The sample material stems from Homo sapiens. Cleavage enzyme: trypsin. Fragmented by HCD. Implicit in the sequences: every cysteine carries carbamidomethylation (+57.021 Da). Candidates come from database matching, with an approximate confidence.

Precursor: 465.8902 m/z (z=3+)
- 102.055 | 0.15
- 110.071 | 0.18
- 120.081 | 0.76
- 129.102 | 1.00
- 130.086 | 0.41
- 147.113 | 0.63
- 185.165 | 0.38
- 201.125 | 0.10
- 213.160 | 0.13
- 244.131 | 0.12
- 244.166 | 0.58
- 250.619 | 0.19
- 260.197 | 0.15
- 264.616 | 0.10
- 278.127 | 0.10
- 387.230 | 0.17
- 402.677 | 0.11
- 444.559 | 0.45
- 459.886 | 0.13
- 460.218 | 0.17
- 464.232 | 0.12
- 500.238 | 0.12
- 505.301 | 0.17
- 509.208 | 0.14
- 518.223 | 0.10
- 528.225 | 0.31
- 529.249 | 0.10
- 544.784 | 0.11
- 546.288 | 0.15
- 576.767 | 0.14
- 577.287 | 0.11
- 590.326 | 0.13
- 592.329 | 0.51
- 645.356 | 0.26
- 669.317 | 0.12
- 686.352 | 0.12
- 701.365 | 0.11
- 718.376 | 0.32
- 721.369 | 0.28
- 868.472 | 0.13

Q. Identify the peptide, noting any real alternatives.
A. DKM(+15.99)HFESGSTLK
Match confidence: confident

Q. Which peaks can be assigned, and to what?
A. 147.113: y1+, 260.197: y2+, 505.301: y5+, 592.329: y6+, 721.369: y7+, 576.767: y10++, 244.131: b2+, 528.225: b4+, 264.616: b4++, 402.677: b6++, 518.223: b9++, 129.102: y1-H2O+, 130.086: y1-NH3+, 509.208: b9-H2O++, 444.559: parent-CH4SO+++, 459.886: parent-H2O+++, 460.218: parent-NH3+++, 102.055: E immonium, 110.071: H immonium, 120.081: F immonium